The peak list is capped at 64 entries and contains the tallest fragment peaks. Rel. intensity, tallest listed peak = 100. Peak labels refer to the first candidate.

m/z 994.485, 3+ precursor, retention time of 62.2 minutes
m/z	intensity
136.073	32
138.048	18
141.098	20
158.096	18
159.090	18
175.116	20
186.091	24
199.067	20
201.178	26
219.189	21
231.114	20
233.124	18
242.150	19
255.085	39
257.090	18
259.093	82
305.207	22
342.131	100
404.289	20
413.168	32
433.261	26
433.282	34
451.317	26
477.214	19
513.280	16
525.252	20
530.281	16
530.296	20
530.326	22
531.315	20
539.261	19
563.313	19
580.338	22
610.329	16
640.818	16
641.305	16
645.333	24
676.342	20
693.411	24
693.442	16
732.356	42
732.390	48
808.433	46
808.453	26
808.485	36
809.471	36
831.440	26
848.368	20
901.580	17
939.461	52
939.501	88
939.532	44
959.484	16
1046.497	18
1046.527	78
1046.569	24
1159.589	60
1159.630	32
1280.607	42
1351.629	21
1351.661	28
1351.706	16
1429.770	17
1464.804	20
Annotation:
y1+: 175.116
internal PED: 342.131
internal PEDA: 413.168
y4-NH3+: 513.280
y4+: 530.296
b2-NH3+: 563.313
b2+: 580.338
y5+: 645.333
b3+: 693.411
y6+: 732.356
b4+: 808.453
y7+: 831.440
b5+: 939.501
y8+: 959.484
y9+: 1046.527
y10+: 1159.589
b8+: 1280.607
b9+: 1351.661
What it could be:
1. (+304.21)-QFLDMPEDALQMVLSQVSDQNLR	confident
Modifications: an iTRAQ 8-plex tag on the N-terminus; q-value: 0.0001; Precursor neutral mass: 2980.433 Da; Order not shown by the fragments: Q1-F2, P6-D8, L10-V13, Q20-L22

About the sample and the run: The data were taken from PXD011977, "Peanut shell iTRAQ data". The sample is from Arachis hypogaea. Experimental condition: run type: fraction series; material: shell; extract: high-pH reversed-phase peptide fraction; itraq channels: mixed treatment conditions. Cleaved with trypsin. Recorded on TripleTOF 5600.